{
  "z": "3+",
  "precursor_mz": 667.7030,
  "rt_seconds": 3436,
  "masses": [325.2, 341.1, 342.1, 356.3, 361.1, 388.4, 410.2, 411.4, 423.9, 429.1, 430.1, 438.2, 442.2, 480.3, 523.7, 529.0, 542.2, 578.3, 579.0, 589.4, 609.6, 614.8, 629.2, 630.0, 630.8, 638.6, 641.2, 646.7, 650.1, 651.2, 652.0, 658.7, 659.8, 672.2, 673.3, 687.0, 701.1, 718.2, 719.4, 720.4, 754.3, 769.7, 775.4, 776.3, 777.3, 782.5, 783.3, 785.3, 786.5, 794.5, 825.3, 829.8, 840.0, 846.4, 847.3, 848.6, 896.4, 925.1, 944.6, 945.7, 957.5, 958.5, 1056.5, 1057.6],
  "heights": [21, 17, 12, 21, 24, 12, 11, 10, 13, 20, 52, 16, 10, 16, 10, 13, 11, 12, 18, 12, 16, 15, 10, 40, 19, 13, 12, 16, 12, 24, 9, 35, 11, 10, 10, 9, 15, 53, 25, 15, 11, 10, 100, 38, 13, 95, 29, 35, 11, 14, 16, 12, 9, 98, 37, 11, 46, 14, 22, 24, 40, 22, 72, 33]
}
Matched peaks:
ion	m/z
y3 +AHK(+6)	361.1
y6 +PM(ox)L	718.2
y7 +G	775.4
y7^2	388.4
y8 +A	846.4
y8^2	423.9
y9 +V	945.7
y14^2	701.1
y15^2 +Y	782.5
y17^2 +NI	896.4
y18^2 +P	944.6
y18^3	630.0
b3 +IPN	325.2
b4 +I	438.2
b7 +YAI	785.3
b9 +GD	957.5
b10 +V	1056.5
b10^2	529.0
b11^2 +V	578.3
b18^2	925.1
y6 isotope	719.4
y7 isotope	776.3
b7 isotope	786.5
y8 isotope	847.3
b9 isotope	958.5
b10 isotope	1057.6
Likeliest peptide: IPNIYAIGDVVAGPM(ox)LAHK(+6), probability 0.60; alternatively IPNIYAIGDVVAGP(ox)MLAHK(+6), probability 0.40
Organism: Mus musculus

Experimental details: The sample comes from Mus musculus. The sample: treatment: pulsed SILAC heavy lysine diet. The proteins were cleaved with trypsin. Fragmentation mode: CID. Fragment m/z values are accurate only to about 0.5.